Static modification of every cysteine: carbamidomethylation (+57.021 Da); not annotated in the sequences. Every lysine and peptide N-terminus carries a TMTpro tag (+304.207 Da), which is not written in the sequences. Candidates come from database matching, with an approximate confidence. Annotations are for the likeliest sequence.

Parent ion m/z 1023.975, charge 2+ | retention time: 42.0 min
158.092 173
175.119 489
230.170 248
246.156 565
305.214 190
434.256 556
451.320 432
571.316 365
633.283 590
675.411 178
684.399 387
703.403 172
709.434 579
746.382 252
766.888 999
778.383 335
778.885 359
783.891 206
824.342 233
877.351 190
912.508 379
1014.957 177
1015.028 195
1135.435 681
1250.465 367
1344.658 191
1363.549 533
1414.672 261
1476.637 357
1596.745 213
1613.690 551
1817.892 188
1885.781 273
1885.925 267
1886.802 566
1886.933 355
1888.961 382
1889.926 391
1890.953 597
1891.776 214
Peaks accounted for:
158.092	y_1-NH3
175.119	y_1
246.156	y_2
305.214	tag ion
434.256	b_1
571.316	b_2
633.283	y_5
684.399	b_3
877.351	y_7
912.508	b_5
1135.435	y_9
1250.465	y_10
1363.549	y_11
1414.672	b_9
1476.637	y_12
1613.690	y_13
Call: EHLLDEEEDEEEAR
Probability: 99%
Molecular formula: C78[13C]7H132N20[15N]2O36
Theoretical neutral mass: 2045.9350 Da
Share of listed intensity explained: 45%
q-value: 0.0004
Protein match: WD repeat-containing protein 7 (Wdr7, Q920I9)
Location: 756-769
Organism: Mus musculus
Order taken from the database: E8-D9

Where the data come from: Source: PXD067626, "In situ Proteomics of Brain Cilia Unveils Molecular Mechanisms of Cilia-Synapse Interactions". Taxon: Mus musculus. Sample details: extract: streptavidin-enriched biotinylated proteins; fraction: fraction 1. Digestion: trypsin. Acquired with HCD fragmentation.